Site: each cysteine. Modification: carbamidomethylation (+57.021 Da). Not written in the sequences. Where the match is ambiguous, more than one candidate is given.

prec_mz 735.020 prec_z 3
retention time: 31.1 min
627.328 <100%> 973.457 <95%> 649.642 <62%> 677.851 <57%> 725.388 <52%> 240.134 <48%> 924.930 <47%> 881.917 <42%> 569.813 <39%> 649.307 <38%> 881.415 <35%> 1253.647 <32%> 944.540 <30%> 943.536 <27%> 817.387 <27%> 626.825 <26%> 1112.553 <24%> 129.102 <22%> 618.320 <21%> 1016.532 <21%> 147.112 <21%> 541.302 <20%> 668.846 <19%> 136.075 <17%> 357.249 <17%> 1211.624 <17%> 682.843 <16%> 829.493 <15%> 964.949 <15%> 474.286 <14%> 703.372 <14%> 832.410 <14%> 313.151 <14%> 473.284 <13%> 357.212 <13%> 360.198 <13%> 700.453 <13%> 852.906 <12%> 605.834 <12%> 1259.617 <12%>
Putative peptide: ASVPSGASTGENEALELRDGDK
Estimated confidence: probable
Elemental formula: C89H147N27O38; Monoisotopic mass: 2202.0400 Da; Matched intensity: 47%; Cleavages seen: 10 of 21; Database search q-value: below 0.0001; Source protein: Enolase (eno, A0A424ZBC8); Protein positions: 34-55
Annotation:
147.112	y1
703.372	y6
832.410	y7
1016.532	y9
1259.617	y11
817.387	y15^2
852.906	y16^2
881.415	y17^2
924.930	y18^2
973.457	y19^2
649.307	y19^3
129.102	y1-H2O
964.949	y19-NH3^2
240.134	b3-H2O
313.151	internal PSGA
649.642	y19^3+i
881.917	y17^2+i

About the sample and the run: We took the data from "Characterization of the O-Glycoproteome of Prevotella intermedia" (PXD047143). Organism: Prevotella intermedia ATCC 25611 = DSM 20706. Conditions of this sample: strain: ATCC 25611. Digested with trypsin. The instrument used was Orbitrap Fusion Lumos.